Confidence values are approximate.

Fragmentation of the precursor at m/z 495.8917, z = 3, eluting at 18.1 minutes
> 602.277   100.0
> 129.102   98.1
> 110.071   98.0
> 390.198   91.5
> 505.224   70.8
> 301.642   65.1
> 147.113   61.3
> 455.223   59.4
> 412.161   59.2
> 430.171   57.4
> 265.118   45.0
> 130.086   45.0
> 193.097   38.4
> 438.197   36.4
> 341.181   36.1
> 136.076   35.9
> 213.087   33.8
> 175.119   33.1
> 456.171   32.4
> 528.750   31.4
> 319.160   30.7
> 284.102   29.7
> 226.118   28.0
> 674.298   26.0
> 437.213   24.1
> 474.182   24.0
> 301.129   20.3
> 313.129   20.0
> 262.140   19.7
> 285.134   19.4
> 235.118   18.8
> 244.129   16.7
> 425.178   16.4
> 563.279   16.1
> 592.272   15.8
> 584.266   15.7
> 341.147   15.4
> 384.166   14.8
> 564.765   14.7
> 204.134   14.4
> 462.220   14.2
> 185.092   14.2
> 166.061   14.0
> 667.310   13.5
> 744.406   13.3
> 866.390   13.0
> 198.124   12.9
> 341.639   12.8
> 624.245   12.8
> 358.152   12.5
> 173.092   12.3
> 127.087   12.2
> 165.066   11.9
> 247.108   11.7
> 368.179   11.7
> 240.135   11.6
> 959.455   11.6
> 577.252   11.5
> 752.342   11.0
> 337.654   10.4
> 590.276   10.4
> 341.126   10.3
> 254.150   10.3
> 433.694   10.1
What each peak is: 110.071 is immonium H | 129.102 is y1-H2O | 130.086 is y1-NH3 | 136.076 is immonium Y | 147.113 is y1 | 185.092 is PD-CO internal | 213.087 is PD internal | 235.118 is HP internal | 244.129 is y2-H2O | 262.140 is y2 | 265.118 is a2 | 301.129 is YH internal | 301.642 is y6++ | 319.160 is y3 | 341.147 is PN(deam)AG internal | 341.181 is PDK internal | 390.198 is y4 | 412.161 is b3-H2O | 430.171 is b3 | 433.694 is b7-H2O++ | 455.223 is PDKN internal | 456.171 is PN(deam)AGD internal | 505.224 is y5 | 528.750 is y10++ | 602.277 is y6 | 624.245 is b5-H2O | 752.342 is b6-H2O
What it could be:
1. EYHPDKNPN(deam)AGDK, firm
Calculated monoisotopic mass: 1484.6532 Da
Mass error: +0.1 ppm
Intensity explained: 65%
Source protein: DnaJ homolog subfamily A member 2 (DNAJA2, O60884)
Residues: 34-46
Species: Homo sapiens
Precursor neutral mass: 1484.653 Da
Order taken from the database: E1-H3, P4-N7

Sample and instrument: Origin (species): Homo sapiens. Proteins were cut into peptides with trypsin. Note that fragmentation was by HCD.